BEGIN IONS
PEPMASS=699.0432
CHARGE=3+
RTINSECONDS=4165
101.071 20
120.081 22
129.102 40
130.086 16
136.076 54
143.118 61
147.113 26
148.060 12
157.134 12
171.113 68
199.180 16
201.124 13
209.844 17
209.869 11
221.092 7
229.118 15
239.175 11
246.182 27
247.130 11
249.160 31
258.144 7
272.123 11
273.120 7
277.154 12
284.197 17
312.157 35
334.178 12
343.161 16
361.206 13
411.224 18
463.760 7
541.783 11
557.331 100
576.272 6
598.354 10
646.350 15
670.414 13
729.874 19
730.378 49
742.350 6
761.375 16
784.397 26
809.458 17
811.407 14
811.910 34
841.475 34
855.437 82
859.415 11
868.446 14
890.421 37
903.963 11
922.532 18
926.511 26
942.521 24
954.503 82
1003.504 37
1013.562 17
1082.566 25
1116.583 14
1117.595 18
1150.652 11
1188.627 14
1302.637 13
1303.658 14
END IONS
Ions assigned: 101.071 [immonium Q] | 120.081 [immonium F] | 129.102 [y1-18] | 130.086 [y1-17] | 143.118 [a1] | 147.113 [y1] | 171.113 [b1] | 246.182 [y2] | 273.120 [int TGN] | 284.197 [b2] | 312.157 [int PVD] | 361.206 [y3] | 411.224 [int PVDV] | 541.783 [b9^2] | 557.331 [y5] | 670.414 [y6] | 784.397 [b6] | 841.475 [y8] | 855.437 [b7] | 926.511 [a8] | 942.521 [y9] | 954.503 [b8] | 1013.562 [y10] | 1082.566 [b9]
Top hit: [+57.0215]-ILFHTDAVQATGNIPVDVK (prob. 0.85)
Calculated mass: 2094.1110 Da
Explained intensity: 55%
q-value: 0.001
Source protein: Cysteine desulfurase IscS (iscS2, Q18BE4)
Residues: 174-192
Protein's organism: Clostridioides difficile

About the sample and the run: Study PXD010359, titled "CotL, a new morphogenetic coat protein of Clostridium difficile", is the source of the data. The origin of the sample is Clostridioides difficile 630. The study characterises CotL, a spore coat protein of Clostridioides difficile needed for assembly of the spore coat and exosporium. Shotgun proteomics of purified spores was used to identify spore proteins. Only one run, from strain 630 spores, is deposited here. Conditions of this sample: strain: 630; material: spores; extract: total spore proteins, urea 8 M. Digestion of the proteins employed trypsin. Measured on Q Exactive HF (HCD).